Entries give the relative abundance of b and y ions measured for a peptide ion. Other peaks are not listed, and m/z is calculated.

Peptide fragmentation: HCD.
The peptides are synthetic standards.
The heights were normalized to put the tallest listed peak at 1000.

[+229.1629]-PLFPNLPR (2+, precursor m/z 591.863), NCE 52
175.119 ... 390 <y1>
272.172 ... 380 <y2>
327.223 ... 60 <b1>
385.256 ... 80 <y3>
440.307 ... 1000 <b2>
499.299 ... 50 <y4>
587.375 ... 760 <b3>
596.352 ... 200 <y5>
743.420 ... 50 <y6>
798.471 ... 120 <b5>
856.504 ... 10 <y7>

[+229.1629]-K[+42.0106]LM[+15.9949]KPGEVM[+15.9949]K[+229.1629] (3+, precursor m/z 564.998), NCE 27
262.159 ... 20 <y2²⁺>
311.693 ... 60 <y3²⁺>
376.276 ... 150 <y1>
394.749 ... 1000 <b4²⁺>
443.275 ... 50 <b5²⁺>
453.252 ... 590 <y6²⁺>
471.786 ... 70 <b6²⁺>
523.311 ... 250 <y2>
536.307 ... 250 <b7²⁺>
585.841 ... 170 <b8²⁺>
622.380 ... 160 <y3>
659.359 ... 30 <b9²⁺>
660.395 ... 10 <b3>
751.422 ... 30 <y4>
788.490 ... 110 <b4>
808.444 ... 60 <y5>
905.496 ... 340 <y6>

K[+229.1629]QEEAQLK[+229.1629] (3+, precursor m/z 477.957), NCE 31
243.666 ... 80 <b2²⁺>
245.184 ... 20 <y2²⁺>
308.187 ... 140 <b3²⁺>
309.213 ... 10 <y3²⁺>
372.708 ... 120 <b4²⁺>
376.276 ... 1000 <y1>
408.227 ... 60 <b5²⁺>
486.324 ... 550 <b2>
489.360 ... 760 <y2>
528.798 ... 40 <b7²⁺>
615.366 ... 310 <b3>
617.418 ... 350 <y3>
688.456 ... 270 <y4>
744.409 ... 230 <b4>
815.446 ... 130 <b5>
817.498 ... 60 <y5>
943.505 ... 60 <b6>
946.541 ... 30 <y6>

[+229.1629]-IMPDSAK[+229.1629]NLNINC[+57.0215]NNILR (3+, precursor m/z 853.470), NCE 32
175.119 ... 583 <y1>
343.254 ... 1000 <b1>
474.295 ... 917 <b2>
601.354 ... 333 <b7²⁺>
629.373 ... 83 <y5>
658.376 ... 333 <b8²⁺>
686.374 ... 667 <b4>
714.918 ... 333 <b9²⁺>
771.939 ... 583 <b10²⁺>
828.481 ... 333 <b11²⁺>
844.444 ... 167 <b6>
885.503 ... 167 <b12²⁺>
893.501 ... 167 <y13²⁺>
903.447 ... 333 <y7>
937.017 ... 1000 <y14²⁺>
1016.531 ... 167 <y8>
1022.540 ... 167 <b14²⁺>
1043.057 ... 667 <y16²⁺>
1079.561 ... 250 <b15²⁺>
1108.578 ... 417 <y17²⁺>
1130.573 ... 167 <y9>
1192.645 ... 167 <b17²⁺>
1243.658 ... 83 <y10>
1357.700 ... 83 <y11>

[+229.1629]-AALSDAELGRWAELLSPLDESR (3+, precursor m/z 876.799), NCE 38
175.119 ... 312 <y1>
262.151 ... 875 <y2>
301.207 ... 375 <b1>
372.244 ... 344 <b2>
391.194 ... 1000 <y3>
485.328 ... 188 <b3>
506.221 ... 62 <y4>
572.361 ... 94 <b4>
607.341 ... 250 <b10²⁺>
687.387 ... 750 <b5>
700.380 ... 62 <b11²⁺>
716.357 ... 250 <y6>
735.899 ... 94 <b12²⁺>
758.425 ... 156 <b6>
786.412 ... 125 <y13²⁺>
800.420 ... 375 <b13²⁺>
803.389 ... 250 <y7>
814.923 ... 31 <y14²⁺>
856.962 ... 281 <b14²⁺>
871.465 ... 531 <y15²⁺>
887.467 ... 438 <b7>
913.504 ... 281 <b15²⁺>
916.473 ... 156 <y8>
957.020 ... 250 <b16²⁺>
971.505 ... 594 <y17²⁺>
1000.551 ... 62 <b8>
1029.019 ... 31 <y18²⁺>
1029.557 ... 219 <y9>
1057.573 ... 31 <b9>
1072.535 ... 94 <y19²⁺>
1119.602 ... 281 <b19²⁺>
1129.077 ... 62 <y20²⁺>
1158.600 ... 94 <y10>
1164.595 ... 125 <y21²⁺>
1184.123 ... 62 <b20²⁺>
1227.639 ... 94 <b21²⁺>
1229.637 ... 125 <y11>
1415.717 ... 125 <y12>

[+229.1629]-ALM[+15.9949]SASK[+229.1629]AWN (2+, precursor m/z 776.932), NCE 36
301.207 ... 1000 <b1>
414.291 ... 689 <b2>
561.327 ... 103 <b3>
582.347 ... 241 <b7²⁺>
617.865 ... 276 <b8²⁺>
648.359 ... 69 <b4>
710.905 ... 207 <b9²⁺>
719.396 ... 103 <b5>
747.435 ... 138 <y4>
806.428 ... 34 <b6>
834.467 ... 138 <y5>
905.504 ... 172 <y6>
992.536 ... 172 <y7>

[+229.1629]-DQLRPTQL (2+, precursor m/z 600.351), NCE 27
132.102 ... 20 <y1>
260.160 ... 140 <y2>
361.208 ... 30 <y3>
371.724 ... 120 <b4²⁺>
420.250 ... 120 <b5²⁺>
458.261 ... 400 <y4>
470.774 ... 190 <b6²⁺>
534.804 ... 1000 <b7²⁺>
742.441 ... 210 <b4>
940.541 ... 70 <b6>
1068.600 ... 20 <b7>

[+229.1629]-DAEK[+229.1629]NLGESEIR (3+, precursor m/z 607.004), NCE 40
175.119 ... 740 <y1>
288.203 ... 1000 <y2>
345.197 ... 360 <b1>
416.234 ... 110 <b2>
417.246 ... 50 <y3>
451.771 ... 100 <b4²⁺>
504.278 ... 200 <y4>
508.792 ... 320 <b5²⁺>
545.277 ... 160 <b3>
565.335 ... 120 <b6²⁺>
593.845 ... 190 <b7²⁺>
633.320 ... 20 <y5>
637.867 ... 50 <y9²⁺>
658.367 ... 260 <b8²⁺>
690.342 ... 130 <y6>
701.883 ... 150 <b9²⁺>
702.388 ... 110 <y10²⁺>
737.907 ... 130 <y11²⁺>
766.404 ... 210 <b10²⁺>
803.426 ... 70 <y7>
822.946 ... 80 <b11²⁺>
917.469 ... 50 <y8>